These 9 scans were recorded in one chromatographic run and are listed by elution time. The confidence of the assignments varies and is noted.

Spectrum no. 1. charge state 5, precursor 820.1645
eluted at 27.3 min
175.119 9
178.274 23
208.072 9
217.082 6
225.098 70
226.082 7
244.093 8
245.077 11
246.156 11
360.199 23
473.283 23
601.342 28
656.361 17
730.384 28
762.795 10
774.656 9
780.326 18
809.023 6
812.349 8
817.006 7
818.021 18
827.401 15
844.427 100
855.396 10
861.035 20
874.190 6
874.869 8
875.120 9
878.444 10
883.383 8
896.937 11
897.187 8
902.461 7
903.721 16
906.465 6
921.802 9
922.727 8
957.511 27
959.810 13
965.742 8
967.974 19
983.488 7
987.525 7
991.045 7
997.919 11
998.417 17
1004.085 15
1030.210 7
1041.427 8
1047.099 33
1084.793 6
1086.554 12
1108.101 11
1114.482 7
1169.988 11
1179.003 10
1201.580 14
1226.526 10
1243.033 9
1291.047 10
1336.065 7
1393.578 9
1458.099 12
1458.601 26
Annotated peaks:
y1 +R 175.119
y2 +A 246.156
y3 +N 360.199
y4 +L 473.283
y5 +Q 601.342
y6 +E 730.384
y7 +N 844.427
y8 +I 957.511
y9 +E 1086.554
y10 +D 1201.580
b2 +SH 225.098
b13^2 762.795
b15^2 +LK 883.383
b17^2 +N(+0.98)N 997.919
b21^2 1169.988
b21^3 780.326
b22^2 +I 1226.526
b22^3 818.021
b23^2 +E 1291.047
b23^3 861.035
b24^3 +Q 903.721
b25^3 +G 922.727
b26^3 +E 965.742
b27^3 +D 1004.085
b28^3 +E 1047.099
b29^3 +I 1084.793
y7-17 827.401
b15-17^2 874.869
internal ES 217.082
internal EN-18 226.082
internal EN 244.093
internal DE 245.077
b17^2 13C 998.417
Peptide call: SHPENDEDREGEELKN(+0.98)NGESAIEQGEDEINEQLNAR via the M+1 peak
Chance of being right: 0.85
Calculated monoisotopic mass: 4094.7809 Da

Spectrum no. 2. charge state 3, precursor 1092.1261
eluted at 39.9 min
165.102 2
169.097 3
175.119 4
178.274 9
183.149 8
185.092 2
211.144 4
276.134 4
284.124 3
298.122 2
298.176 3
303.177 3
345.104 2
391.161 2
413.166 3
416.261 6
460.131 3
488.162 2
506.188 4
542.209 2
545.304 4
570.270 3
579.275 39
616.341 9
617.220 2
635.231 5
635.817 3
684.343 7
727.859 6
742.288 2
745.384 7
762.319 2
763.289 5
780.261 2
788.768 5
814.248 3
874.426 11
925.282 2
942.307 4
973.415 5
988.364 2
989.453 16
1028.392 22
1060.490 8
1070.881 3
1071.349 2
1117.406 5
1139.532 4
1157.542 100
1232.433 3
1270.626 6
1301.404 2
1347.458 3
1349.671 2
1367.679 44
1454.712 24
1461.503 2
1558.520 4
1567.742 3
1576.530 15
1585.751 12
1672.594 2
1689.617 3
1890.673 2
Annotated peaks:
y1 +R 175.119
y2 +Q 303.177
y3 +L 416.261
y4 +E 545.304
y5 +A 616.341
y6 +E 745.384
y7 +E 874.426
y8 +D 989.453
y9 +A 1060.490
y10 +P 1157.542
y10^2 579.275
y11 +L 1270.626
y11^2 635.817
y12 +P 1367.679
y12^2 684.343
y13 +S 1454.712
y13^2 727.859
y14 +M 1585.751
b2 +FQ 276.134
b3 +D 391.161
b4 +D 506.188
b5 +E 635.231
b6 +Q 763.289
b9 +N(-17.03)AG 988.364
b10 +E 1117.406
b11 +D 1232.433
b12 +D 1347.458
b13 +N 1461.503
b14 +D 1576.530
b15 +I 1689.617
y10-18 1139.532
y10-18^2 570.270
y12-18 1349.671
y14-18 1567.742
b5-18 617.220
b14-18 1558.520
b15-17 1672.594
b17-17 1890.673
internal PA 169.097
internal PL-28 183.149
internal SP 185.092
internal PL 211.144
internal PAD 284.124
internal SPL 298.176
internal DDN 345.104
internal PADE 413.166
internal DDND 460.131
internal QDDE 488.162
internal PADEE 542.209
Peptide call: FQDDEQN(-17.03)AGEDDNDIMSPLPADEEAELQR
Chance of being right: 0.70

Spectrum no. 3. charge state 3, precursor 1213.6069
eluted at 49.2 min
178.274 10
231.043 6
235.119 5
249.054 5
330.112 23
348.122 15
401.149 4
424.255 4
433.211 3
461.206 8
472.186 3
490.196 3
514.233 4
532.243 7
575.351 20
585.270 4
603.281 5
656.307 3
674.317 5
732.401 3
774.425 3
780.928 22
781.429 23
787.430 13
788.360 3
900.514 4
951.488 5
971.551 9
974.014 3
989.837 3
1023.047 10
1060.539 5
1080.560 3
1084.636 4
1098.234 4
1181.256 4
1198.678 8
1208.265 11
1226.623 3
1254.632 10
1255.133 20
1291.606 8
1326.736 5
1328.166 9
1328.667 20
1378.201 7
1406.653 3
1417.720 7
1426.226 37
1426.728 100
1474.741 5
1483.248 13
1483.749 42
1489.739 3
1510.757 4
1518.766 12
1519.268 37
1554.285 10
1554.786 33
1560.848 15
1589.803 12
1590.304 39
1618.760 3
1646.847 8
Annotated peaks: none made
Peptide call: not identified

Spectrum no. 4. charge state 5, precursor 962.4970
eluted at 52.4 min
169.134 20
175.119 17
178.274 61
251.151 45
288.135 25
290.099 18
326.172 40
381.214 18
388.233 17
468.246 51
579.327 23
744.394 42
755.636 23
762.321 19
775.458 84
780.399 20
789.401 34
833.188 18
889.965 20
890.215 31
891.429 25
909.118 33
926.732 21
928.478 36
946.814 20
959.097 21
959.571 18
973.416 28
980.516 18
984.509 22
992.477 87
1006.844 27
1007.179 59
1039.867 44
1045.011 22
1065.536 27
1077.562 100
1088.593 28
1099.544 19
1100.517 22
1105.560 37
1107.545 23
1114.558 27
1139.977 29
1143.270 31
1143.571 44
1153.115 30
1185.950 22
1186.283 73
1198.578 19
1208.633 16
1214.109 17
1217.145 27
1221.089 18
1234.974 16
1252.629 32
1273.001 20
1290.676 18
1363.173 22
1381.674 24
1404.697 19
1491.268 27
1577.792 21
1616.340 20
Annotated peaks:
y3 +YAK 381.214
y4 +S 468.246
y6 +YI 744.394
y7 +M(+15.99) 891.429
y8 +T 992.477
y9 +L 1105.560
y10 +F 1252.629
y11 +E 1381.674
y13 +PV 1577.792
y13^2 789.401
y8-64 928.478
y13-18^2 780.399
y18-18^2 1065.536
internal PVE 326.172
Peptide call: NDRELAK(+42.01)HLTNLYLEDKPEHISQDDVLPVEFLTM(+15.99)YISYAK via the M+2 peak
Chance of being right: 0.75
Alternatives: NDRELAKHLTNLYLEDK(+42.01)PEHISQDDVLPVEFLTM(+15.99)YISYAK via the M+2 peak (0.10)
Too few site-determining ions to place the modification firmly.

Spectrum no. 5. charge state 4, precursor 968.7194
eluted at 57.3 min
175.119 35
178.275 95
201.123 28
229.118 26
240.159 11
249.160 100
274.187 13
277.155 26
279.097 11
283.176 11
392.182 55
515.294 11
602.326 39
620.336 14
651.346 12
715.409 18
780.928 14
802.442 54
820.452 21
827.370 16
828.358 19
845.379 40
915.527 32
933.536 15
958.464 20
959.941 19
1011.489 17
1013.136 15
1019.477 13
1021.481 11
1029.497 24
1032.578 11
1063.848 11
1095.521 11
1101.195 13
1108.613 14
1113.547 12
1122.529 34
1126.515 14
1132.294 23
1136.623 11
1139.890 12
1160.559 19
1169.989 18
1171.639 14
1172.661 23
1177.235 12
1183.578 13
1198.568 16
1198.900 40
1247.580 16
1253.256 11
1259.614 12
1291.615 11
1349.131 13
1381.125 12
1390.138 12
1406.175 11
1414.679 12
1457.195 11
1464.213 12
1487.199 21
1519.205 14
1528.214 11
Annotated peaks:
y1 +R 175.119
y6 845.379
y7 +I 958.464
y8 +A 1029.497
y10 +AM(+15.99) 1247.580
y29^3 1160.559
y30^3 +D 1198.900
y31^3 +Y 1253.256
b2 +IY 277.155
b3 +D 392.182
b25^2 1457.195
y6-18 827.370
y6-17 828.358
y8-18 1011.489
y10-64 1183.578
y12-17 1414.679
a2 249.160
Peptide call: IYDLNTIYIDYQHLSMRENGALAM(+15.99)AISEQYYR via the M+1 peak
Chance of being right: 0.75
Alternatives: IYDLNTIYIDYQHLSM(+15.99)RENGALAMAISEQYYR via the M+1 peak (0.10)
Too few site-determining ions to place the modification firmly.

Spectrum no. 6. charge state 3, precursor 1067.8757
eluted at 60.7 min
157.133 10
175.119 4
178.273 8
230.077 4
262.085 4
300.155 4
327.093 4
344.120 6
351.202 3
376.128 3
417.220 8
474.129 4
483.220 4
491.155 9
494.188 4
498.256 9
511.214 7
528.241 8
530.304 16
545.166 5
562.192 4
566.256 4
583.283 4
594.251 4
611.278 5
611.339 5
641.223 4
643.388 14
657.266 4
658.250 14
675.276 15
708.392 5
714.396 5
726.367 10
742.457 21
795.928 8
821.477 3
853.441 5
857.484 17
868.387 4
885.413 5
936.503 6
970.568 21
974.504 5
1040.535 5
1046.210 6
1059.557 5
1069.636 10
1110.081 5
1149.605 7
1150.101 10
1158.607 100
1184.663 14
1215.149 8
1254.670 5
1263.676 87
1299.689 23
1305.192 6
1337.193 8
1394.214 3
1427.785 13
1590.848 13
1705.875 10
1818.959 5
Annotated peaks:
y1 +R 175.119
y3 +NQ 417.220
y4 +L 530.304
y5 +I 643.388
y6 +V 742.457
y7 +D 857.484
y8 +L 970.568
y9 +V 1069.636
y10 +D 1184.663
y11 +D 1299.689
y12 +K 1427.785
y12^2 714.396
y13 +Y 1590.848
y13^2 795.928
y14 +D 1705.875
y14^2 853.441
y15 +I 1818.959
y16^2 +E 974.504
y17^2 +K(+42.01) 1059.557
y18^2 +T 1110.081
y19^2 +P 1158.607
y20^2 +L 1215.149
y21^2 +P 1263.676
y22^2 +M(+15.99) 1337.193
y23^2 +N 1394.214
b3 +AID 300.155
b5 +NN 528.241
b6 +M(+15.99) 675.276
b8 +PL 885.413
y19-18^2 1149.605
y19-17^2 1150.101
y21-18^2 1254.670
y22-64^2 1305.192
b5-17 511.214
b6-64 611.278
b6-18 657.266
b6-17 658.250
b8-17 868.387
a2 157.133
precursor-64^3 1046.210
internal DN 230.077
internal NM(+15.99) 262.085
internal DNN 344.120
internal NNM(+15.99) 376.128
internal DNNM(+15.99) 491.155
internal PTK(+42.01)E 498.256
internal PTK(+42.01)EI 611.339
internal PLPTK(+42.01)E 708.392
internal PTK(+42.01)EID 726.367
Peptide call: AIDNNM(+15.99)PLPTK(+42.01)EIDYKDDVLDVILNQR via the M+1 peak
Chance of being right: 0.99
Calculated monoisotopic mass: 3199.6071 Da

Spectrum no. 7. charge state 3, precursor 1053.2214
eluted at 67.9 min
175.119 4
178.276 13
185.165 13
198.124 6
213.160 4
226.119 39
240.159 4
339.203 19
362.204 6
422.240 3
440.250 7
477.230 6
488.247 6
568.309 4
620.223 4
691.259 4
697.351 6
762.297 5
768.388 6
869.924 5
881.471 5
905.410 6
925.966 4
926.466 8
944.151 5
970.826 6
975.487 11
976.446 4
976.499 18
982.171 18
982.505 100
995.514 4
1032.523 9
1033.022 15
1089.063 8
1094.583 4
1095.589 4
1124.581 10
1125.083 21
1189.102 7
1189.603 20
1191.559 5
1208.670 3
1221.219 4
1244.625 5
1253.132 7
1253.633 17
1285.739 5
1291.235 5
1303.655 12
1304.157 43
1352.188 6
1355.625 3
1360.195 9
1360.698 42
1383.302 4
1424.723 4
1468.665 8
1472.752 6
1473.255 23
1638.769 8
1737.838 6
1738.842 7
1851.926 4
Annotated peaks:
y3 +NTK 362.204
y4 +D 477.230
y8 975.487
y8^2 488.247
y10 +TD 1191.559
y12 +NY 1468.665
y13 +K(+42.01) 1638.769
y14 +V 1737.838
y15^2 +I 925.966
y17^2 +NV 1032.523
y18^2 +I 1089.063
y19^2 +A 1124.581
y20^2 +E 1189.102
y21^2 +Q 1253.132
y22^2 +T 1303.655
y23^2 +L 1360.195
y25^2 +PQ 1472.752
y25^3 982.171
b2 +VI 213.160
y21-17^2 1244.625
a2 185.165
internal IPQ 339.203
internal PQLT 440.250
internal PQLTQ 568.309
internal PQLTQE 697.351
y15^2 13C 926.466
y8 13C 976.499
y25^3 13C 982.505
y17^2 13C 1033.022
y19^2 13C 1125.083
y20^2 13C 1189.603
y21^2 13C 1253.633
y22^2 13C 1304.157
y23^2 13C 1360.698
y25^2 13C 1473.255
y14 13C 1738.842
Peptide call: VIPQLTQEAINVIVK(+42.01)NYTDLRNDDNTK via the M+1 peak
Chance of being right: 0.60
Alternatives: VIPQLTQ(+0.98)EAINVIVK(+42.01)NYTDLRNDDNTK (0.20); VIPQ(+0.98)LTQEAINVIVK(+42.01)NYTDLRNDDNTK (0.15)
The extra dalton could be deamidation or an isotope peak.

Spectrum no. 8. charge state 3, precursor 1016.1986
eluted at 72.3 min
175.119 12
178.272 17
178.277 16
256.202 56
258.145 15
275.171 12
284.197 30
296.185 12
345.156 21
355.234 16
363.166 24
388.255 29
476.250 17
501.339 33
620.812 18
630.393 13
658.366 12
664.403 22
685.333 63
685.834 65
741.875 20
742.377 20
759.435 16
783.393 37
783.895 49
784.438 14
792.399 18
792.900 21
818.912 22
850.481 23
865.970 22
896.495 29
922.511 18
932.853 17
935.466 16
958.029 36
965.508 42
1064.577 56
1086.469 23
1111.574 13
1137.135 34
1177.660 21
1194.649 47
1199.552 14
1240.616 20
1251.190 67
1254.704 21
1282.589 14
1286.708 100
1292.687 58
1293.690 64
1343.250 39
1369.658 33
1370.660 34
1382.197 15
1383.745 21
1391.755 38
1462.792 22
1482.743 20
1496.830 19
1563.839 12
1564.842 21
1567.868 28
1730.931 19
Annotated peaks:
y2 +QK 275.171
y3 +L 388.255
y4 +L 501.339
y5 +Y 664.403
y6 +W 850.481
y7 +D 965.508
y8 +V 1064.577
y9 +I 1177.660
y10 +D 1292.687
y11 +V 1391.755
y12 +A 1462.792
y13 +T 1563.839
b2 +K(+42.01)I 284.197
b3 +A 355.234
b10 1111.574
b11 +E 1240.616
b11^2 620.812
b12 +E 1369.658
b12^2 685.333
b13 +L 1482.743
b13^2 741.875
b14^2 +T 792.399
y2-17 258.145
b14-18^2 783.393
b15-18^2 818.912
a2 256.202
b12^2 13C 685.834
b13^2 13C 742.377
b14-18^2 13C 783.895
b14^2 13C 792.900
y10 13C 1293.690
b12 13C 1370.660
y13 13C 1564.842
Peptide call: K(+42.01)IAEVDREGAEELTAVDIVDWYLLQK via the M+1 peak
Chance of being right: 0.90
Alternatives: (+42.01)-KIAEVDREGAEELTAVDIVDWYLLQK via the M+1 peak (0.10)
Too few site-determining ions to place the modification firmly.
Calculated monoisotopic mass: 3044.5706 Da

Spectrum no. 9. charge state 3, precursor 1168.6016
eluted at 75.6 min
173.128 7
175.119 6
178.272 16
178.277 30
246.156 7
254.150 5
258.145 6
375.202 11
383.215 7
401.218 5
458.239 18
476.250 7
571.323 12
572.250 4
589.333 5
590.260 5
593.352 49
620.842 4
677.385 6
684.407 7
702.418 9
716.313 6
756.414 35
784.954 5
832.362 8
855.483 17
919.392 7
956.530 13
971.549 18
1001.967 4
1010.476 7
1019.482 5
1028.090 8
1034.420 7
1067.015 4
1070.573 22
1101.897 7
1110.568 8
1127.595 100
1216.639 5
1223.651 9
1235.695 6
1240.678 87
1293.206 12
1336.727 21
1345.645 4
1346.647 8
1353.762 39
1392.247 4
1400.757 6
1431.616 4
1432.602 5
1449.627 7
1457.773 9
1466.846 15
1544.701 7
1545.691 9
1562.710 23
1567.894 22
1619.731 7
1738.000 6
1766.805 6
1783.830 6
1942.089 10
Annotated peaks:
y1 +R 175.119
y2 +A 246.156
y3 +H 383.215
y5 +PL 593.352
y6 +Y 756.414
y7 +V 855.483
y8 +T 956.530
y9 +N 1070.573
y10 +G 1127.595
y11 +L 1240.678
y11^2 620.842
y12 +I 1353.762
y12^2 677.385
y13 +L 1466.846
y14 +T 1567.894
y15 +K(+42.01) 1738.000
y17 +GF 1942.089
y17^2 971.549
y18^2 +I 1028.090
y22^2 1235.695
y23^2 +N(+0.98) 1293.206
y24^2 +S 1336.727
y25^2 +Q 1400.757
y26^2 +N 1457.773
y31^3 1101.897
b3 +SLG 258.145
b7 590.260
b9 +NQ 832.362
b10 +S 919.392
b11 +N(+0.98) 1034.420
b15 1449.627
b16 +I 1562.710
b17 +G 1619.731
b18 +F 1766.805
b20^2 +K(+42.01)T 1019.482
y10-17 1110.568
y11-17 1223.651
y25-17^2 1392.247
b7-18 572.250
b15-18 1431.616
b15-17 1432.602
b16-18 1544.701
b16-17 1545.691
b20-18^2 1010.476
b21-18^2 1067.015
a2 173.128
internal GFK(+42.01) 375.202
internal GFK(+42.01)T 476.250
Peptide call: SLGAGGM(+15.99)NQSN(+0.98)SNTLIGFK(+42.01)TLILGNTVYPLHAR
Chance of being right: 0.90
Calculated monoisotopic mass: 3502.7879 Da

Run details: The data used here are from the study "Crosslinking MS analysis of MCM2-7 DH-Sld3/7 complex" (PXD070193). Sample source (organism): Saccharomyces cerevisiae. Crosslinking mass spectrometry was used to check the 3D organisation of the phosphorylated MCM2-7 double hexamer bound to Sld3-Sld7, especially the flexible Sld3/7 regions, in support of cryo-EM models. A single BS3-crosslinked preparation was digested and fractionated by size exclusion chromatography, and each fraction was analysed by LC-MS/MS, with some fractions injected twice. Recorded for this sample: run type: fraction series; material: purified MCM2-7 double hexamer-Sld3/Sld7 protein complex; treatment: BS3 crosslinking; dose: 5 mM BS3; extract: tryptic peptides, size exclusion enriched crosslinked peptides; fraction: SEC fraction 6. Protein digestion was performed with trypsin. Instrument of acquisition: Orbitrap Fusion Lumos.